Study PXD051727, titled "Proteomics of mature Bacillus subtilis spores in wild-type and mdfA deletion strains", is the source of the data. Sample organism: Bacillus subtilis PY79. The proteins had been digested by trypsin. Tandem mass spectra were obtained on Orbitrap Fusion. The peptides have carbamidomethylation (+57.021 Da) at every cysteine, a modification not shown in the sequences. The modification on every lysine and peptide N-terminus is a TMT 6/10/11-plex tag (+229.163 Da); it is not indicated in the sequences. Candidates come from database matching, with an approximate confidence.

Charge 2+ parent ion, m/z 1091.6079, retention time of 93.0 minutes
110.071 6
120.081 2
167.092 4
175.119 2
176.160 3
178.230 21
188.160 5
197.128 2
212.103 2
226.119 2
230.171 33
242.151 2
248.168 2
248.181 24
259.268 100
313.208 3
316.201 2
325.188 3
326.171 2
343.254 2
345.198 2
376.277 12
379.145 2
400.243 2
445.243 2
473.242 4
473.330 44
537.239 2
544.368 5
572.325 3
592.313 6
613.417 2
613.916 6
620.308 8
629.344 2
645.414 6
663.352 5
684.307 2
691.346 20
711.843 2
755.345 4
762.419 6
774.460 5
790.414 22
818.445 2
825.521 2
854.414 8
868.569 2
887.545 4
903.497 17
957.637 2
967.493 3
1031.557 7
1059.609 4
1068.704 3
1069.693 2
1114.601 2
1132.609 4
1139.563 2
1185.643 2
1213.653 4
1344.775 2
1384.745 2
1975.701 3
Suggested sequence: M[Oxidation]CFAVLQTVIETAPK
Reliability: 99%
Modified residues: oxidation on M1
Share of listed intensity explained: 46%
Precursor neutral mass: 2181.201 Da
Order not shown by the fragments: M1-C2, Q7-V9
Peak labels:
imm F: 120.081
tag ion: 230.171
y1: 376.277
internal CFA: 379.145
b2-CH4SO: 473.242
y2: 473.330
b2: 537.239
y3: 544.368
b3-CH4SO: 620.308
y4: 645.414
b3: 684.307
b4-CH4SO: 691.346
b4: 755.345
y5: 774.460
b5-CH4SO: 790.414
b5: 854.414
y6: 887.545
b6-CH4SO: 903.497
b6: 967.493
b7-CH4SO: 1031.557
precursor-CH4SO++: 1059.609
b8-CH4SO: 1132.609